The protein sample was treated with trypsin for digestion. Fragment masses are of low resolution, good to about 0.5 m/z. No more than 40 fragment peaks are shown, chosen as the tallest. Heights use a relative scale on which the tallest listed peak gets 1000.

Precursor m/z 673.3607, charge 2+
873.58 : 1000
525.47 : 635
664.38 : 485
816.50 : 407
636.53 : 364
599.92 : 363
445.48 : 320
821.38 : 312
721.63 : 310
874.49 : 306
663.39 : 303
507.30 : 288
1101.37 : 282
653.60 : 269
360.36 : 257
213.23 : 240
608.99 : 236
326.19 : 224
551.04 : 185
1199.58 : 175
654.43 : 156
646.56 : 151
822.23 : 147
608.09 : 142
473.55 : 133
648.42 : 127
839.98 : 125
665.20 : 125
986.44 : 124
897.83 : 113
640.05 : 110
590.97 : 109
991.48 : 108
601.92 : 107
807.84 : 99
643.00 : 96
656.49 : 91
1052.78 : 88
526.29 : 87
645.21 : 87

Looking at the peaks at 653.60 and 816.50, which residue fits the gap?
The gap equals 162.90 and corresponds to tyrosine (Y), which has a residue mass of 163.06.

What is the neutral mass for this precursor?
1344.707 Da. Working: subtract the proton mass 1.00728 from the m/z, then multiply by 2.

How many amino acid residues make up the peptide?
Number of residues: 12.

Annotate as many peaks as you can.
mz,ion
525.47,y5
653.60,y6 +Q
816.50,y7 +Y
873.58,y8 +G
986.44,y9 +I
599.92,y11^2 +PD
360.36,b3 +FPD
473.55,b4 +I
821.38,b7 +GYQ
1199.58,b11
507.30,y5-H2O
664.38,precursor-H2O^2
526.29,y5+i
822.23,b7+i
874.49,y8+i

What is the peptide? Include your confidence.
FPDIGYQPPALK, probability 0.99